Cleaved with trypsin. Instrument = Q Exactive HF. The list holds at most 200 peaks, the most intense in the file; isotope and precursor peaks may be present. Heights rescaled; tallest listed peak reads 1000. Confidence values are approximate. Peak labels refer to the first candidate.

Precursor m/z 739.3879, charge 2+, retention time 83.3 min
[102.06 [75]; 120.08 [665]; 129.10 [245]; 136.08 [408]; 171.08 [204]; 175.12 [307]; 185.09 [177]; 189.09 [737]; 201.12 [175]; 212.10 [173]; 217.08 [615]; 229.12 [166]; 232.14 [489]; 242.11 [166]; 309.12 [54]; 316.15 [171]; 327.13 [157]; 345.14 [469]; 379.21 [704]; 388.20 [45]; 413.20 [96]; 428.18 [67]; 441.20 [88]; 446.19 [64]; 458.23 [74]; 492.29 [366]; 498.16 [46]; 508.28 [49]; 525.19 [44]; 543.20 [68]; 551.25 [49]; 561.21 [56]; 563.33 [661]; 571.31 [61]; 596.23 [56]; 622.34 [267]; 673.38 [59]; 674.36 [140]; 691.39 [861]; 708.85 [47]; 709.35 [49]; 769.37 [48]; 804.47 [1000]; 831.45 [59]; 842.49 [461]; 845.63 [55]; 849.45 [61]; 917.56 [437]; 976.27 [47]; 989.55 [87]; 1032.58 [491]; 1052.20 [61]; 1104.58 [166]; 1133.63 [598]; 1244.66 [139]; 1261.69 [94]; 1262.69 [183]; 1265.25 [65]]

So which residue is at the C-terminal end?
Arginine, symbol R.

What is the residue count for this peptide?
The peptide has 13 residues.

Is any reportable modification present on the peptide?
No, none to report.

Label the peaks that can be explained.
175.12 -> y1, 232.14 -> y2, 379.21 -> y3, 492.29 -> y4, 563.33 -> y5, 691.39 -> y6, 804.47 -> y7, 917.56 -> y8, 1032.58 -> y9, 1133.63 -> y10, 1261.69 -> y11, 217.08 -> b2, 345.14 -> b3, 446.19 -> b4, 561.21 -> b5, 674.36 -> y6-NH3, 508.28 -> y9-NH3 2+, 1244.66 -> y11-NH3, 622.34 -> y11-H2O 2+, 327.13 -> b3-H2O, 428.18 -> b4-H2O, 543.20 -> b5-H2O, 769.37 -> b7-H2O, 189.09 -> a2, 201.12 -> internal-DL-CO, 229.12 -> internal-DL, 458.23 -> internal-QTDL, 102.06 -> imm(E), 120.08 -> imm(F)

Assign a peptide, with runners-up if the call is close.
1. SEQTDLLQALFGR: 0.99

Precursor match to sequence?
Using the theoretical m/z of 739.3859, one obtains an error of +2.7 ppm.

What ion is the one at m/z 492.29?
m/z 492.29 is due to y4, that is, the last 4 residues (LFGR), charge 1+.

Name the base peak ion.
The peak at m/z 804.47 belongs to y7, i.e. the last 7 residues (LQALFGR), charge 1+.